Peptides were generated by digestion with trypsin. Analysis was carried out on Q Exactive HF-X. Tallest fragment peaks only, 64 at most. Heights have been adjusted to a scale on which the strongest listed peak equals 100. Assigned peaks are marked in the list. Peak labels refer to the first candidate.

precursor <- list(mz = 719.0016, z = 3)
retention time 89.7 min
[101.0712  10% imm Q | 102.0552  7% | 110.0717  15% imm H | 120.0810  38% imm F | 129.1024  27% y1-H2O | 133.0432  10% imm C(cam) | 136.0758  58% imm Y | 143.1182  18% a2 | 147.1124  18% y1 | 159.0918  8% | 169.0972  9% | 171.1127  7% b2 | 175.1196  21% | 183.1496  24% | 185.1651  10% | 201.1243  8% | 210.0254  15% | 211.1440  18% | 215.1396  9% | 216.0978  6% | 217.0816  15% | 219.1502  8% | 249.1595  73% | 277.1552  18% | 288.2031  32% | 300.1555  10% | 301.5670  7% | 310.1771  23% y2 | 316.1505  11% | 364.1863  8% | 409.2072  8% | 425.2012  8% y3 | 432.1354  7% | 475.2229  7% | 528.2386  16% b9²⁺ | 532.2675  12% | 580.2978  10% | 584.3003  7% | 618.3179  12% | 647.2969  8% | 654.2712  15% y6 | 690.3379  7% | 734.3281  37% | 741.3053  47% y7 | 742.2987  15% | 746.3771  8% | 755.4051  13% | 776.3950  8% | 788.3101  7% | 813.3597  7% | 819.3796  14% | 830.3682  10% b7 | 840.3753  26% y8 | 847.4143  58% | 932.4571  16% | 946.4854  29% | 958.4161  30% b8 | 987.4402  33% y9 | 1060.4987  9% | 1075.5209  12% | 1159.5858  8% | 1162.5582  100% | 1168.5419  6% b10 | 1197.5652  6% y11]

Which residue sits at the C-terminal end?
That is lysine (K).

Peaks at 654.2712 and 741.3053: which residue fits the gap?
The interval measures 87.0341 and matches serine (S), residue mass 87.0320.

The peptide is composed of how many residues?
Number of residues: 19.

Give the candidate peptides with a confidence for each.
GIC[+57.0215]FHSQQPLFVSGGDDYK (prob. 0.99)
Probably mixed in: YISEVLSDEDIR, 2+, precursor 719.86. Ions: y1 (175.1196) | b2 (277.1552) | y2 (288.2031) | b3 (364.1863) | y4 (532.2675) | y5 (647.2969) | y6 (734.3281) | y7 (847.4143) | y8 (946.4854) | y9 (1075.5209) | y10 (1162.5582)